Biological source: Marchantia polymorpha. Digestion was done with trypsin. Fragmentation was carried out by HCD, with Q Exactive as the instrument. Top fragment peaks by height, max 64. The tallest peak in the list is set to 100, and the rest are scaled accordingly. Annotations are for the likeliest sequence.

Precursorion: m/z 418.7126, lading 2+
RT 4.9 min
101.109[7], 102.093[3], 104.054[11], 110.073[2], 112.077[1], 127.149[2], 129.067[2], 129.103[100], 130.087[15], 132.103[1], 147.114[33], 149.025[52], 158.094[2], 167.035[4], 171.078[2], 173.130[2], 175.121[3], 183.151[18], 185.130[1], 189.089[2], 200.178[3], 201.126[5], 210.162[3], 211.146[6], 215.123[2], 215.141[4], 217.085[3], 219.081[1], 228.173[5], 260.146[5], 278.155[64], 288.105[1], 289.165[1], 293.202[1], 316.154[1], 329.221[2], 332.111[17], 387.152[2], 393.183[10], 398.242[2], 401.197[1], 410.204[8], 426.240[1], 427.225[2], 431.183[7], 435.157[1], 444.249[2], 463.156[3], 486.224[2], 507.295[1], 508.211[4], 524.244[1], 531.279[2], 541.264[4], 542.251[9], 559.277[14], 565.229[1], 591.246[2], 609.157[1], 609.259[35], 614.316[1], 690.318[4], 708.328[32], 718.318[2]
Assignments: 147.114 y1 +K, 278.155 y2 +M, 393.183 y3 +D, 508.211 y4 +D, 609.259 y5 +T, 708.328 y6 +V, 228.173 b2 +KV, 329.221 b3 +T, 444.249 b4 +D, 559.277 b5 +D, 690.318 b6 +M, 129.103 y1-H2O, 130.087 y1-NH3, 260.146 y2-H2O, 591.246 y5-H2O, 210.162 b2-H2O, 211.146 b2-NH3, 426.240 b4-H2O, 427.225 b4-NH3, 541.264 b5-H2O, 542.251 b5-NH3, 101.109 a1, 200.178 a2, 531.279 a5, 410.204 parent-NH3++, 173.130 int VT-CO, 189.089 int TD-CO, 201.126 int VT, 217.085 int TD, 316.154 int VTD, 332.111 int TDD, 431.183 int VTDD, 463.156 int TDDM, 104.054 immonium M
Plausible peptides: {"KVTDDMK": "99%"}
Formula: C34H61N9O13S | Cleavages seen: 6 of 6 | Precursor neutral mass: 835.411 Da